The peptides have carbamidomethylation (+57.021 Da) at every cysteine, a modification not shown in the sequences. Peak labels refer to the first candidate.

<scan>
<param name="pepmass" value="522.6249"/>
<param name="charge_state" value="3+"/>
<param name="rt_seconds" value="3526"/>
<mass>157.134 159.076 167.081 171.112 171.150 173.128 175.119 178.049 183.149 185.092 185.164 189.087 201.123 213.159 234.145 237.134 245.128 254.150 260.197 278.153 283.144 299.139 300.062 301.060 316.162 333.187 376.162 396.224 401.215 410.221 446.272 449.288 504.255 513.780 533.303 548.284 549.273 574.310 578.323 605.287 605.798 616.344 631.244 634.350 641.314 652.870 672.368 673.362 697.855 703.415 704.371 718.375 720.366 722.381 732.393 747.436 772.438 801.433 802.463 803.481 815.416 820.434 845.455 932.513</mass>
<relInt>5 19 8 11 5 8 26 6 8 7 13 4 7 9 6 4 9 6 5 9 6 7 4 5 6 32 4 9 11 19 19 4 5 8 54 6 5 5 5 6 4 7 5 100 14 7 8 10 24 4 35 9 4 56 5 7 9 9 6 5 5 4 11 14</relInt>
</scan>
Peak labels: 175.119 y1, 333.187 y3, 446.272 y4, 533.303 y5, 634.350 y6, 747.436 y7, 213.159 b2, 449.288 b4, 578.323 b5, 722.381 b7, 410.221 b8²⁺, 932.513 b9, 316.162 y3-NH3, 616.344 y6-H2O, 718.375 y14-NH3²⁺, 704.371 b7-H2O, 401.215 b8-H2O²⁺, 185.164 a2, 159.076 int(SA), 167.081 int(SP-H2O), 173.128 int(SI-CO), 185.092 int(SP), 189.087 int(TS), 201.123 int(SI), 237.134 int(VH)
Match: LVVHEGSPITSISAR
Probability: 99%
Formula: C68H116N20O22; Monoisotopic mass: 1564.8573 Da; Explained intensity: 64%; Bond coverage: 10 of 14; Order taken from the database: L1-V2, V3-H4, G6-S7, S13-A14

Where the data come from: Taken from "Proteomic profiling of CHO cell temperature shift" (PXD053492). organism=Cricetulus griseus. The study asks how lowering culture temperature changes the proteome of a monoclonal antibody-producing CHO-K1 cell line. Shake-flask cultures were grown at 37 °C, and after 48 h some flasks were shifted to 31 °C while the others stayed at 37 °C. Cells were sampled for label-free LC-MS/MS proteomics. Sample details: strain: CHO-K1 (monoclonal antibody producing); material: cells; medium: SFM-II; treatment: 37 °C (no shift). Protein digestion was performed with trypsin. The instrument in this experiment was Orbitrap Eclipse; ions were fragmented by HCD.